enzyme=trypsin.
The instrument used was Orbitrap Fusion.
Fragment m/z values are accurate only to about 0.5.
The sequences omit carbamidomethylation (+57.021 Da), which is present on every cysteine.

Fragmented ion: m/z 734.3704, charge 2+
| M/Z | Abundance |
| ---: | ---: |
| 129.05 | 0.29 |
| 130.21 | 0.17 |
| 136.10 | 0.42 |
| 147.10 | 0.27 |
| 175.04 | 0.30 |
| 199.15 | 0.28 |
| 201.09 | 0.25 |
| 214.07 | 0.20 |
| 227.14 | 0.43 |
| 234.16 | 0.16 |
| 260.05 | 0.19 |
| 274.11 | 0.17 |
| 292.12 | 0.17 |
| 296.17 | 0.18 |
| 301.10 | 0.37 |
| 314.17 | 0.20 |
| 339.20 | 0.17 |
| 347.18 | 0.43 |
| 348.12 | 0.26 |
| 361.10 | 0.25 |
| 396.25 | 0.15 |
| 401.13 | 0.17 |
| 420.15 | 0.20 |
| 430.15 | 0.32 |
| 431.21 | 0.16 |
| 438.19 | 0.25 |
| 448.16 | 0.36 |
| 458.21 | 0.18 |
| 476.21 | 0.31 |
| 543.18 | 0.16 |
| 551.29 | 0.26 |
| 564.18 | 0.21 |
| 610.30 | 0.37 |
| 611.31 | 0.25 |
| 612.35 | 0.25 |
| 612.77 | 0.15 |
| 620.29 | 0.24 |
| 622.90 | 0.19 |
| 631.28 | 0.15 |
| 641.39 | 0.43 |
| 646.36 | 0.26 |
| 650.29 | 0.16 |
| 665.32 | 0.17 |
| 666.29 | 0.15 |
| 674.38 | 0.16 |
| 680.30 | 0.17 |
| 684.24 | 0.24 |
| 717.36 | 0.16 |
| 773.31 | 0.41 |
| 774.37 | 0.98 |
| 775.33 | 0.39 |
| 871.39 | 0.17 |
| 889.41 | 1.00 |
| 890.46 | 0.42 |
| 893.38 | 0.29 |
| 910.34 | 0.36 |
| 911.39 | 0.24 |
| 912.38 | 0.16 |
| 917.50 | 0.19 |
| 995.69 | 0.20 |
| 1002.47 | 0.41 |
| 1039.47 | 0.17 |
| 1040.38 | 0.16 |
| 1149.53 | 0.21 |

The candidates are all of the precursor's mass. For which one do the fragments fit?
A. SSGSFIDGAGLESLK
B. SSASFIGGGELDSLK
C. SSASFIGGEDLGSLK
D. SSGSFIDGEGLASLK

A fits best.

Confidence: very strong, 99%
Explained peaks:
y1-18	129.05
y1	147.10
b2	175.04
b3-18	214.07
y2	260.05
b4-18	301.10
y3	347.18
a5	438.19
b5-18	448.16
y4-18	458.21
y4	476.21
a6	551.29
y6	646.36
y7	717.36
y8	774.37
y8 M+1	775.33
y9-18	871.39
y9	889.41
y9 M+1	890.46
y10	1002.47
y11	1149.53